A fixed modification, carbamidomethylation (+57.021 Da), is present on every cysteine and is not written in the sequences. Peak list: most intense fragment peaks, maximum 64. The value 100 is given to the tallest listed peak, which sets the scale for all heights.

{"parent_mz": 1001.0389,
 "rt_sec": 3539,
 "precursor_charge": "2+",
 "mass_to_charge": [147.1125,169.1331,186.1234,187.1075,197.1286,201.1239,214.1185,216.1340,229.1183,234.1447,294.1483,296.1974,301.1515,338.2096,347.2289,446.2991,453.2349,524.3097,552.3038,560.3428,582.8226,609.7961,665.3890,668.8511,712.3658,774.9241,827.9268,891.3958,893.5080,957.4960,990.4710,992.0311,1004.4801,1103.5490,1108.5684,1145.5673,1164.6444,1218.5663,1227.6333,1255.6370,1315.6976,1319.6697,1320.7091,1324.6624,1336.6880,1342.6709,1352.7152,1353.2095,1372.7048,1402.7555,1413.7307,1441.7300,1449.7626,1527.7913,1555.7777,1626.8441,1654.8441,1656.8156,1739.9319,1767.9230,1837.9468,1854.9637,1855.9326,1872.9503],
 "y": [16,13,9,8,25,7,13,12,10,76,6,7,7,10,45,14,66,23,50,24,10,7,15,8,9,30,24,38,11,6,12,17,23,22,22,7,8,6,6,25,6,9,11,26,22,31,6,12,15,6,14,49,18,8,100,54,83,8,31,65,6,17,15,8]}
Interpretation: [Gln->pyro-Glu]-QLIDVIGDRDFSVNVISK [99%]
PTMs: cyclisation to pyroglutamate on the N-terminus
Monoisotopic mass: 2000.0579 Da
Bond coverage: 13 of 17
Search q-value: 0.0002
Source protein: Glucose-6-phosphate isomerase (pgi, B0MH85)
Location: 127-144
Neutral mass: 2000.063 Da
Annotation: y1 = 147.1125 | internal VN-CO = 186.1234 | internal SV = 187.1075 | a2 = 197.1286 | internal IS = 201.1239 | internal VN = 214.1185 | y2-H2O = 216.1340 | internal ID = 229.1183 | y2 = 234.1447 | internal SVN = 301.1515 | b3 = 338.2096 | y3 = 347.2289 | y4 = 446.2991 | b4 = 453.2349 | a5 = 524.3097 | b5 = 552.3038 | y5 = 560.3428 | y10 2+ = 582.8226 | b6 = 665.3890 | y12 2+ = 668.8511 | b13-H2O 2+ = 712.3658 | y14 2+ = 774.9241 | b15 2+ = 827.9268 | y8 = 893.5080 | p-H2O 2+ = 992.0311 | b10 = 1108.5684 | y10 = 1164.6444 | a11 = 1227.6333 | b11 = 1255.6370 | y12-NH3 = 1319.6697 | b12-H2O = 1324.6624 | y12 = 1336.6880 | b12 = 1342.6709 | a13 = 1413.7307 | b13 = 1441.7300 | y13 = 1449.7626 | a14 = 1527.7913 | b14 = 1555.7777 | a15 = 1626.8441 | b15 = 1654.8441 | a16 = 1739.9319 | b16 = 1767.9230 | b17-NH3 = 1837.9468 | b17 = 1854.9637

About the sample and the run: Species listed for the study: Anaerostipes caccae and Pseudoramibacter alactolyticus. Conditions of this sample: material: cells; time: mid-exponential phase. The digest was prepared with trypsin. Note that the data were acquired on Q Exactive with HCD fragmentation.